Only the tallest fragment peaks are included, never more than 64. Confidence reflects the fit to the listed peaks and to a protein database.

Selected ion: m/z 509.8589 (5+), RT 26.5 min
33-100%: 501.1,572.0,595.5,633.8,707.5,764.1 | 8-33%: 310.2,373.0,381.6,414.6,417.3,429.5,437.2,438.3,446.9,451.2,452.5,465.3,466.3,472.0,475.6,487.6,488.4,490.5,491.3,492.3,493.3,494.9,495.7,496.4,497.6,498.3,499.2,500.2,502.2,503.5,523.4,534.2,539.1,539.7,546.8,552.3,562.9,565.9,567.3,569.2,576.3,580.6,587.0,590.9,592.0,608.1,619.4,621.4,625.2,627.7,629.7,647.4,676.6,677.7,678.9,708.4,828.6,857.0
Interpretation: NKQYIDAGEIGDYVEFDKQGKK [99%]
Modifications: none | Theoretical neutral mass: 2544.2496 Da | Mass error: +3.3 ppm | Matched intensity: 36% | Cleavages seen: 7 of 21 | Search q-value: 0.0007 | Protein match: Putative p76 membrane protein (MHJ_0494, Q4A9J1) | Residues: 707-728 | Species: Mesomycoplasma hyopneumoniae | Order taken from the database: N1-Y4, D6-A7, D12-K22
Peak annotations:
| m/z | ion |
|---|---|
| 678.9 | y11^2 |
| 707.5 | y12^2 |
| 764.1 | y13^2 |
| 828.6 | y14^2 |
| 857.0 | y15^2 |
| 572.0 | y15^3 |
| 633.8 | y17^3 |
| 534.2 | b4 |
| 647.4 | b5 |
| 595.5 | b11^2 or y16^3 |

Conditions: Organisms in this study: Mesomycoplasma hyopneumoniae J and Mesomycoplasma hyopneumoniae 7448. The study compares proteome responses to heat and oxidative stress between a pathogenic (7448) and a non-pathogenic (J) strain of Mycoplasma hyopneumoniae. Cultures of each strain were grown under control or stress conditions, with biological replicates each analysed twice by LC-MS/MS. Proteolysis: trypsin. For these measurements the instrument was LTQ Orbitrap Elite and fragmentation was done by CID. Fragment tolerance: 0.5 m/z.